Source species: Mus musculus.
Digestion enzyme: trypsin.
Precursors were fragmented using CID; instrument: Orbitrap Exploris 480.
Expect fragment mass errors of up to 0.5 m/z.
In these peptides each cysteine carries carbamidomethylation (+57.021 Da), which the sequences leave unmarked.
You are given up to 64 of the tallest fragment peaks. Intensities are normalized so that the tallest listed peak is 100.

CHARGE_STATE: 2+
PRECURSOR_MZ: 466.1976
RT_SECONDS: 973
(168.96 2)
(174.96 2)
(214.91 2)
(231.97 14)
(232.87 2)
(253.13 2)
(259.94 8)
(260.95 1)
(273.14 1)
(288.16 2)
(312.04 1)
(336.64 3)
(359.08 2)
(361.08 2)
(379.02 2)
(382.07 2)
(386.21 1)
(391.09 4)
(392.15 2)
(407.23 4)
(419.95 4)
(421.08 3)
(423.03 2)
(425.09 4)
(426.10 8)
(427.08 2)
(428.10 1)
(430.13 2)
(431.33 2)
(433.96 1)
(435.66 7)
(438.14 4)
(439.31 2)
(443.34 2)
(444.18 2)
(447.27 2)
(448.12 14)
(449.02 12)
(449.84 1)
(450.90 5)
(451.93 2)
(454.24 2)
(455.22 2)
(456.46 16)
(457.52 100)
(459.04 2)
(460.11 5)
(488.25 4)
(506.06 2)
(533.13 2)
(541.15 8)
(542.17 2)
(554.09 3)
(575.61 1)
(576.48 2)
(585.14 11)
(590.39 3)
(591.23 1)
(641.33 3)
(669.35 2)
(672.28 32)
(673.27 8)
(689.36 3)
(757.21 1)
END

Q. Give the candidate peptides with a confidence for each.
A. CVMDNHR
Probability: 99%
Other contenders: none

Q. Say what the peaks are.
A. 426.10 is y3 | 541.15 is y4 | 672.28 is y5 | 336.64 is y5 2+ | 259.94 is b2 | 391.09 is b3 | 506.06 is b4 | 231.97 is a2 | 457.52 is precursor-H2O 2+ | 427.08 is y3 M+1 | 542.17 is y4 M+1 | 673.27 is y5 M+1

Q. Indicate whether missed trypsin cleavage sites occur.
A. It has none.

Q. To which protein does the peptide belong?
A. DNA topoisomerase 1 (Top1, Q04750), residues 343 to 349.

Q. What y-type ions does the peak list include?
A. y3, y4 and y5.

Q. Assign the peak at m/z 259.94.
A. The peak at m/z 259.94 is the ion b2, which here means the first 2 residues (CV), charge 1+.